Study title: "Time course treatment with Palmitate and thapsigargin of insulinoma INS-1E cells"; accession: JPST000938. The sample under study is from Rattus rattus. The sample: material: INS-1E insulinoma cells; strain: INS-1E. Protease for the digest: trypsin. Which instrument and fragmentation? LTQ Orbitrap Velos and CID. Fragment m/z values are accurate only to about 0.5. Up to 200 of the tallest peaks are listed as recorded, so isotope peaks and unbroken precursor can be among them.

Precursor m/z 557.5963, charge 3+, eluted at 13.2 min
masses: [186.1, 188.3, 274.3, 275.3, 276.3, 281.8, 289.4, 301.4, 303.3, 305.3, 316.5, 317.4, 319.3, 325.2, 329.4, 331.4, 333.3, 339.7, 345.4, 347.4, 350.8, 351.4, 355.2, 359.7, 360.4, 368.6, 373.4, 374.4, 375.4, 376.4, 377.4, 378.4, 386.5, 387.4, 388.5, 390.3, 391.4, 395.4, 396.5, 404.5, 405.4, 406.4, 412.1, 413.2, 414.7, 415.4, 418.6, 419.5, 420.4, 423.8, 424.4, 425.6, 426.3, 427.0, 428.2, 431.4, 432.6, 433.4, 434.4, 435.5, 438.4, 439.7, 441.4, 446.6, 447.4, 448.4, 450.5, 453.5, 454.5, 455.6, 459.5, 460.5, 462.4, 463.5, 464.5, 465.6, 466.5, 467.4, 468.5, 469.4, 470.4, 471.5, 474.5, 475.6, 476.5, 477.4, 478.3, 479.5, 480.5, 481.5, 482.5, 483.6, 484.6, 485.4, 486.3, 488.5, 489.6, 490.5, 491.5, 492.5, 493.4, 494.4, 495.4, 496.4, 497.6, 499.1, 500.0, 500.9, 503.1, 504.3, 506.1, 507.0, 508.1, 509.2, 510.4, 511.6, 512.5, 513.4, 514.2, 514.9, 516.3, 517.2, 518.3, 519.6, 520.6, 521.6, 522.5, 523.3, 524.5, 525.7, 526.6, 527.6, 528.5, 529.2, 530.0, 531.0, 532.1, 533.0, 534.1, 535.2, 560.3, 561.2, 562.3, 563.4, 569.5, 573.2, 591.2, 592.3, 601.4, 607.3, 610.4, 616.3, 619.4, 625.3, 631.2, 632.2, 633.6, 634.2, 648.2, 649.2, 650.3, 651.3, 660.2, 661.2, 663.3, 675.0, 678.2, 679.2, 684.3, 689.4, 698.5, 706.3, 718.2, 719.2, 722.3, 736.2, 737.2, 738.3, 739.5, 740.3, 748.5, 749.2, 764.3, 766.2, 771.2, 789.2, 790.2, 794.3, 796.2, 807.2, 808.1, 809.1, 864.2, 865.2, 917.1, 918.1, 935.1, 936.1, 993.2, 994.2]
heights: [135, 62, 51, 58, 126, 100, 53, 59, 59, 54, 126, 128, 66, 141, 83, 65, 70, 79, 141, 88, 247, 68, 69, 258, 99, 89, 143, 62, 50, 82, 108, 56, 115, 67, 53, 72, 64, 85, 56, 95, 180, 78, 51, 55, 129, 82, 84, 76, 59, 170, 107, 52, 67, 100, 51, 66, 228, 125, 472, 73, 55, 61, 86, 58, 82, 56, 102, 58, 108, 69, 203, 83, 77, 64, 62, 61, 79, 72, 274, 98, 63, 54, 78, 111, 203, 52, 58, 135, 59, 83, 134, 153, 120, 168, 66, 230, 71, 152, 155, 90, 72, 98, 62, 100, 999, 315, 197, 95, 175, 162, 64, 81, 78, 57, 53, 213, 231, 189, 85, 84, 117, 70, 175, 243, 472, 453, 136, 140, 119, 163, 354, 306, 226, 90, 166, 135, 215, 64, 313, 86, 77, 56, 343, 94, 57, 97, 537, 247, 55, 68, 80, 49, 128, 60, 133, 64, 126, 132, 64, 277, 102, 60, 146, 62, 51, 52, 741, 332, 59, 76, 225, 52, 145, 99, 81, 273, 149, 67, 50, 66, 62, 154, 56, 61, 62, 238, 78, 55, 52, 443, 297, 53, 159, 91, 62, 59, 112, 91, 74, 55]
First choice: (+304.21)-EQSSQESGEETR 99%
Theoretical neutral mass: 1669.7698 Da
Error: -1.6 ppm
Matched intensity: 24%
From protein: Secretogranin-1 (Chgb, O35314)
Precursor neutral mass: 1669.767 Da
Residues whose order the peaks leave open: T11-R12
Fragment ions: 497.6 [b6++] | 678.2 [y6] | 591.2 [y5] | 807.2 [y7] | 562.3 [b2] | 679.2 [y6 isotope] | 534.1 [y4] | 808.1 [y7 isotope] | 649.2 [b3] | 736.2 [b4] | 592.3 [y5 isotope] | 698.5 [b10++] | 511.6 [y9++] | 737.2 [b4 isotope] | 718.2 [b4-H2O] | 631.2 [b3-H2O] | 619.4 [y11++] | 650.3 [b3 isotope] | 573.2 [y5-H2O] | 563.4 [b2 isotope] | 535.2 [y4 isotope]